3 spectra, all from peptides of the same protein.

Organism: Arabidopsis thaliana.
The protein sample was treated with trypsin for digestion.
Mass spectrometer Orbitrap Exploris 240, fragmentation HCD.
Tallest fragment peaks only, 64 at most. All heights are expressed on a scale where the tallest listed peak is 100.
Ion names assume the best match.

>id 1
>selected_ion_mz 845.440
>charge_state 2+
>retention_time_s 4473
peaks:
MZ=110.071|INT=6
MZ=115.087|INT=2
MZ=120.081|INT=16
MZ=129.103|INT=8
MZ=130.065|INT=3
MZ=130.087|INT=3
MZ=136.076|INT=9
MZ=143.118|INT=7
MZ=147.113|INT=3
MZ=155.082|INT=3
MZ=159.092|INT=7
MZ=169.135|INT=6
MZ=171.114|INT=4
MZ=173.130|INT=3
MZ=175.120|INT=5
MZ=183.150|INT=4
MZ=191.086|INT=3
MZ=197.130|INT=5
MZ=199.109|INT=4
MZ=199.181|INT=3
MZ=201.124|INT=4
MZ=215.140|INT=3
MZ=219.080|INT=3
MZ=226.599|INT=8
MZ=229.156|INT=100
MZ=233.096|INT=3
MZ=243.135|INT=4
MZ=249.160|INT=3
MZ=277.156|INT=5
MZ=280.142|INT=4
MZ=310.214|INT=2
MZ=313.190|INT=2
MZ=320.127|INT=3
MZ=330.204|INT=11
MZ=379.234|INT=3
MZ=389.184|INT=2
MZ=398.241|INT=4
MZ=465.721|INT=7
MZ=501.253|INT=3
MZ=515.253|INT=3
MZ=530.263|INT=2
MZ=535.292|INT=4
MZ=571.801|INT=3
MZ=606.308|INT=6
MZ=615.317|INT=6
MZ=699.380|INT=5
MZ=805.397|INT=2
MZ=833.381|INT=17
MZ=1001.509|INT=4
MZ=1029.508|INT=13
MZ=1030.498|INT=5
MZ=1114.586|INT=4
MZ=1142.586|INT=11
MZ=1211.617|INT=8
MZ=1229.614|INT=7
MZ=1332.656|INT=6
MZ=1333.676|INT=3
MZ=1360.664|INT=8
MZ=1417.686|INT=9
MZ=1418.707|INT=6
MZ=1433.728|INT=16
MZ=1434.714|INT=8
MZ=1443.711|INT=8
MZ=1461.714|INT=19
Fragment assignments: 229.156 (y2+); 330.204 (y3+); 171.114 (b2+); 833.381 (b7+); 465.721 (b8++); 1029.508 (b9+); 515.253 (b9++); 1142.586 (b10+); 571.801 (b10++); 1229.614 (b11+); 615.317 (b11++); 1360.664 (b12+); 1461.714 (b13+); 530.263 (y5-H2O+); 1211.617 (b11-H2O+); 606.308 (b11-H2O++); 1443.711 (b13-H2O+); 143.118 (a2+); 1001.509 (a9+); 169.135 (PV-CO internal); 173.130 (LS-CO internal); 191.086 (SM-CO internal); 197.130 (PV internal); 199.109 (TP internal); 201.124 (LS internal); 219.080 (SM internal); 233.096 (MT internal); 310.214 (PVL internal); 320.127 (SMT internal); 120.081 (imm(F))
Ranking:
* GIDRDFEPVLSMTPL (99%)

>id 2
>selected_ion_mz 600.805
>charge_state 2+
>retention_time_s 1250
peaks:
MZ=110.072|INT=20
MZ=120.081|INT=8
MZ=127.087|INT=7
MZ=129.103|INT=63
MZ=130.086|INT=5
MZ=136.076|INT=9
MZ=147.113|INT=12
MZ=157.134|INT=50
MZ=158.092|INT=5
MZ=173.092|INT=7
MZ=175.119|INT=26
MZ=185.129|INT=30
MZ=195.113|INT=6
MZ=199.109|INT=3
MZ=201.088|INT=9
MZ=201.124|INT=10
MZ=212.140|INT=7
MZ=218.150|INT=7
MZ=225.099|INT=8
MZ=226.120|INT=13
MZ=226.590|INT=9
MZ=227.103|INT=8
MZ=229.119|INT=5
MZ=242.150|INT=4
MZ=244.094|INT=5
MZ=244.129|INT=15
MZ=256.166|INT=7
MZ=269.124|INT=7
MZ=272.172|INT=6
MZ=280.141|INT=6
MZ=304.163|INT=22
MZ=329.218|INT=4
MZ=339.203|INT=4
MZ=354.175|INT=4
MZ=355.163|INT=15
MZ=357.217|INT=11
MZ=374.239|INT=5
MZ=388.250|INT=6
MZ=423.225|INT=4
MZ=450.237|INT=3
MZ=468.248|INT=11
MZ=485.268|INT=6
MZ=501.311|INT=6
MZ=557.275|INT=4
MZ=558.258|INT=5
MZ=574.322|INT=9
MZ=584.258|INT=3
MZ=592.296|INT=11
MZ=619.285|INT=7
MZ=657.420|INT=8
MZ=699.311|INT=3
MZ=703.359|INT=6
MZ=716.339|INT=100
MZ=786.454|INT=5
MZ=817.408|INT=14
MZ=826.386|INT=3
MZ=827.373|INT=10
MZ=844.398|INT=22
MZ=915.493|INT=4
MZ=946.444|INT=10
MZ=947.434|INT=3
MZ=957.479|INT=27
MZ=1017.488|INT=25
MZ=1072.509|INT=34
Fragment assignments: 175.119 (y1+); 304.163 (y2+); 619.285 (y4+); 716.339 (y5+); 844.398 (y6+); 957.479 (y7+); 1072.509 (y8+); 244.129 (b2+); 357.217 (b3+); 485.268 (b4+); 158.092 (y1-NH3+); 699.311 (y5-NH3+); 826.386 (y6-H2O+); 827.373 (y6-NH3+); 226.120 (b2-H2O+); 227.103 (b2-NH3+); 339.203 (b3-H2O+); 468.248 (b4-NH3+); 329.218 (a3+); 592.296 (p-NH3++); 201.124 (DI-CO internal); 229.119 (DI internal); 242.150 (IQ internal)
Ranking:
* KDIQPWQ[Deamidated]ER (98%)

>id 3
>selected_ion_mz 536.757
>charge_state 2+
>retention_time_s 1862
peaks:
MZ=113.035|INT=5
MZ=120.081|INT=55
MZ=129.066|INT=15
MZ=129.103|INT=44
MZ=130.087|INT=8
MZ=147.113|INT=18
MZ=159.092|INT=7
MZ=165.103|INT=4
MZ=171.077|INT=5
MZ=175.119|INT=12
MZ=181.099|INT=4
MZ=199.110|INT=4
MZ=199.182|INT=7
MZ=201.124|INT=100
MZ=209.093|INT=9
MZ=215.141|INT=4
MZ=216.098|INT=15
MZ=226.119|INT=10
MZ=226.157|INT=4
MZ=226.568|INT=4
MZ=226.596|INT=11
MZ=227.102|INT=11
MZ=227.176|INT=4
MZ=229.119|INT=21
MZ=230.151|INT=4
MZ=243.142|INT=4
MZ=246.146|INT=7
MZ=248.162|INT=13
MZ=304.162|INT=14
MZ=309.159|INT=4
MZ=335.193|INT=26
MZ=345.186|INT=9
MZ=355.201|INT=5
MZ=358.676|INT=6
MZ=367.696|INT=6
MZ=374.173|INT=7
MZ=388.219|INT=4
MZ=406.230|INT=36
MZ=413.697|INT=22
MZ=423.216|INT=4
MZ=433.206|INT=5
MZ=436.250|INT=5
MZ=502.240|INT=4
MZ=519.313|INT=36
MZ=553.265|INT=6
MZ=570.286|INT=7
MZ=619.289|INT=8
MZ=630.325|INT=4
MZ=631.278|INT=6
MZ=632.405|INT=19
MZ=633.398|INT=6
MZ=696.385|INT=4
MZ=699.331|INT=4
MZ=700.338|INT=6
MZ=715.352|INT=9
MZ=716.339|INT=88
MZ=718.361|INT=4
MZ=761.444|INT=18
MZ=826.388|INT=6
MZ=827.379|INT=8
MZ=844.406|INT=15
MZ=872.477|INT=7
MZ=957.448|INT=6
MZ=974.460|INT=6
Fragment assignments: 175.119 (y1+); 304.162 (y2+); 433.206 (y3+); 619.289 (y4+); 716.339 (y5+); 358.676 (y5++); 844.406 (y6+); 229.119 (b2+); 826.388 (y6-H2O+); 827.379 (y6-NH3+); 413.697 (y6-H2O++); 201.124 (a2+); 159.092 (imm(W))
Ranking:
* DIQPWQ[Deamidated]ER (99%)

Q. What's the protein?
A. Photosystem II CP43 reaction center protein (psbC, P56778).

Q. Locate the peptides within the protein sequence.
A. KDIQPWQER (382-390), DIQPWQER (383-390), GIDRDFEPVLSMTPL (458-472).

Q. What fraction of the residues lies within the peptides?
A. Coverage = 24/473 residues = 5%.